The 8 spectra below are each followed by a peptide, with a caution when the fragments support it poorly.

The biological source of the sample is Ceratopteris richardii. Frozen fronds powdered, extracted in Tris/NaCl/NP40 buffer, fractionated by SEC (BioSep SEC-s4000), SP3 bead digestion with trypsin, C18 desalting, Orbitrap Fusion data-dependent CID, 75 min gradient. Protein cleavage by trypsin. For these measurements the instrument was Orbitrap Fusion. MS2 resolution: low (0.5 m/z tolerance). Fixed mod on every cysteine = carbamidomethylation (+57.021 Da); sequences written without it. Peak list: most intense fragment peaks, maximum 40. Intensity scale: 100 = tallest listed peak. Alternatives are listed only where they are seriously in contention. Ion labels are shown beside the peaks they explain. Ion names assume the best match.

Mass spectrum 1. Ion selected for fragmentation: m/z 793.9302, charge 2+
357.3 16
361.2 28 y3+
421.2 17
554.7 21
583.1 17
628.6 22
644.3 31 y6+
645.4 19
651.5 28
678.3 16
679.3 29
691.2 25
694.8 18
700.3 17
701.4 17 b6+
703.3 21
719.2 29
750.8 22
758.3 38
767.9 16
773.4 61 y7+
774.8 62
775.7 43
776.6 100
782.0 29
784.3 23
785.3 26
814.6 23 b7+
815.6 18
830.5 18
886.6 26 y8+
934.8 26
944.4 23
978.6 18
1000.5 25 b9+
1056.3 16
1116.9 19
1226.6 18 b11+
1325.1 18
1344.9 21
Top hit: LEDTELIEGIIVDK
Confidence in the match: 0.90
Next best: nothing close
Molecular formula: C70H119N15O26
Error: +0.5 ppm
Protein match: T-complex protein 1 subunit epsilon (KP509_01G032800, A0A8T2VF95)
Protein positions: 215-228
Species: Ceratopteris richardii
Observed mass: 1585.846 Da

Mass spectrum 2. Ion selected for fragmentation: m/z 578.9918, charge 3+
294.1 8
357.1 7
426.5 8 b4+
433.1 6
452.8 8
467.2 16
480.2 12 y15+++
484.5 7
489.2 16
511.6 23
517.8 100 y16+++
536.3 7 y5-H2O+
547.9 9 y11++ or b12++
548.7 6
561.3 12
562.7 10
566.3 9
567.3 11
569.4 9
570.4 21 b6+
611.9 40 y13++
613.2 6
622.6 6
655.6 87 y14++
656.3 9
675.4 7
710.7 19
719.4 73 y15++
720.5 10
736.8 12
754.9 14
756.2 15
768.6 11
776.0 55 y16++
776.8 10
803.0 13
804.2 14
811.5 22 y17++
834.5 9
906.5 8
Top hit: LAIQSGAAGIIVSNHGAR
Confidence in the match: 0.90
Next best: nothing close
Molecular formula: C74H127N25O23
Error: -0.1 ppm
Protein match: (S)-2-hydroxy-acid oxidase (KP509_03G078000, A0A8T2V498)
Protein positions: 242-259
Species: Ceratopteris richardii
Observed mass: 1733.954 Da

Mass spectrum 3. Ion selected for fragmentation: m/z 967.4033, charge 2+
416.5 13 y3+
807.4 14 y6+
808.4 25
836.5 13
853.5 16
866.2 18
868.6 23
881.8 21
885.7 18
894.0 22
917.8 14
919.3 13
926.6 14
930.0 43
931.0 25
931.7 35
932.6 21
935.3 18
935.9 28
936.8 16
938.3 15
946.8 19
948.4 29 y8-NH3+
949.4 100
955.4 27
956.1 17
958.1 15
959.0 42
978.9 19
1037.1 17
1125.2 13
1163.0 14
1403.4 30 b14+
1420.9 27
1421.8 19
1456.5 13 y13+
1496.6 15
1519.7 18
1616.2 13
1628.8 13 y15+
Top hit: [Gln->pyro-Glu]-QHGGDM[Oxidation]EGSAASEFDLQR
Confidence in the match: 0.90
Next best: nothing close
Molecular formula: C78H116N24O32S
Error: +0.6 ppm
Protein match: 60S acidic ribosomal protein P3 (KP509_24G014300, A0A8T2RVB9)
Protein positions: 19-36
Species: Ceratopteris richardii
Observed mass: 1932.792 Da

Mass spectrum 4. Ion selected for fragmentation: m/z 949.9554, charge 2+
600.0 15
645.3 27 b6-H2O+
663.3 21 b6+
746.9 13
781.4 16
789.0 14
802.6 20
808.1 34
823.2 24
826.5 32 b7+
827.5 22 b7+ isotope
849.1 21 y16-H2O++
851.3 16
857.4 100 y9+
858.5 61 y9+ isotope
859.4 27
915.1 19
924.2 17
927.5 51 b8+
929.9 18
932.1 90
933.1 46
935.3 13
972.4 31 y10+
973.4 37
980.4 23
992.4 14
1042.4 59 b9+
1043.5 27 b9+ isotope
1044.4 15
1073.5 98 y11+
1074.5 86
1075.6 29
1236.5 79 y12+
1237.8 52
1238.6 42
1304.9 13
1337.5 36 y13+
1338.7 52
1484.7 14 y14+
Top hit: LADDFTYTDPVDGSIAAK
Confidence in the match: 0.90
Next best: nothing close
Molecular formula: C84H127N19O31
Error: +0.9 ppm
Protein match: phosphoglucomutase (alpha-D-glucose-1,6-bisphosphate-dependent) (KP509_23G070000, A0A8T2S3I0)
Protein positions: 542-559
Species: Ceratopteris richardii
Observed mass: 1897.896 Da

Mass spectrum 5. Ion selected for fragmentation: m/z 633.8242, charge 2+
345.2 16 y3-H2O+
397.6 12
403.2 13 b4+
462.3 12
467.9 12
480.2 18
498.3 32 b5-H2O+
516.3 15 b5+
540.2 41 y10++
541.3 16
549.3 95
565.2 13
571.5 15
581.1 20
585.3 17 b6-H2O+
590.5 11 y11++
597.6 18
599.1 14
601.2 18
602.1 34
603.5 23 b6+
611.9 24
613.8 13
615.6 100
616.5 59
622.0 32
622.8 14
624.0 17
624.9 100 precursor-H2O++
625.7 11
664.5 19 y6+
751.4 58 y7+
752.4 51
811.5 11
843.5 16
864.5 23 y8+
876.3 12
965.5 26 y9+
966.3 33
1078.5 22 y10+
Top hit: STITISTEADTK
Confidence in the match: 0.99
Next best: nothing close
Molecular formula: C52H91N13O23
Error: -1.0 ppm
Protein match: Uncharacterized protein (KP509_36G010700, A0A8T2QB26)
Protein positions: 248-259
Species: Ceratopteris richardii
Observed mass: 1265.634 Da

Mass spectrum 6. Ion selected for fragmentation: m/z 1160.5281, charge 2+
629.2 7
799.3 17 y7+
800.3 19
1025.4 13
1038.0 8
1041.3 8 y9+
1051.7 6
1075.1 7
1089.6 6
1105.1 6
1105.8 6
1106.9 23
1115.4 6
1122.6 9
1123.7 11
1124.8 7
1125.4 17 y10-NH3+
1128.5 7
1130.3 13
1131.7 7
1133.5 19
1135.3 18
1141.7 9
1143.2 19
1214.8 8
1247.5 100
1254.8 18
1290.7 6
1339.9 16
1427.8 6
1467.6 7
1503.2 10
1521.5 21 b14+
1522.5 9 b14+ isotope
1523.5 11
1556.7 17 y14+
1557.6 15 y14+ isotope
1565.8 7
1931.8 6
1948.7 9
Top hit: DVM[Oxidation]ETGDPSTETEIPETVPTR
Confidence in the match: 0.60
Next best: another sequence or form (confidence 0.40)
Observed mass: 2319.042 Da

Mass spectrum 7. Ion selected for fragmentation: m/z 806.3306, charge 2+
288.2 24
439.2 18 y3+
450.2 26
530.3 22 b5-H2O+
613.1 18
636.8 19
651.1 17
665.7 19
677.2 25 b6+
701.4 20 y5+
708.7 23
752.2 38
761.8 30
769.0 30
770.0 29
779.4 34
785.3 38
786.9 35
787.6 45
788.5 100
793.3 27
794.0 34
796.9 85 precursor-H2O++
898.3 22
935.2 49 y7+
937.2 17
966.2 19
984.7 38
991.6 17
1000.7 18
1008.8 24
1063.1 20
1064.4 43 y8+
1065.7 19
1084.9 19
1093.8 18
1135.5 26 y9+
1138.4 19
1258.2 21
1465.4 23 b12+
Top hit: EEAFAESM[Oxidation]DFYEK
Confidence in the match: 0.99
Next best: nothing close
Molecular formula: C71H98N14O27S
Error: +1.2 ppm
Protein match: Alpha-soluble NSF attachment protein (KP509_17G037800, A0A8T2SUC5)
Protein positions: 123-135
Species: Ceratopteris richardii
Observed mass: 1610.647 Da

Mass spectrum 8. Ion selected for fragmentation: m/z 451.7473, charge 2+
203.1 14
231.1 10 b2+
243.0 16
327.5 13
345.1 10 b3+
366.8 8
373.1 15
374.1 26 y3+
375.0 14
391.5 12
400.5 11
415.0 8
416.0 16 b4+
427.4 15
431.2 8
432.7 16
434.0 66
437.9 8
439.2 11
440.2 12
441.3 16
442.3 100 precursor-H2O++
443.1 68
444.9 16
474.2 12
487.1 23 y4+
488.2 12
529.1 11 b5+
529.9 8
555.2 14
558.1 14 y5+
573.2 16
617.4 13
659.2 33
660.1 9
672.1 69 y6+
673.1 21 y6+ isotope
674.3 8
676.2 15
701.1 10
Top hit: VMNALAQR
Confidence in the match: 0.98
Next best: nothing close
Molecular formula: C37H67N13O11S
Error: -0.4 ppm
Protein match: polyribonucleotide nucleotidyltransferase (KP509_07G039700, A0A8T2UBI6)
Protein positions: 373-380
Species: Ceratopteris richardii
Observed mass: 901.480 Da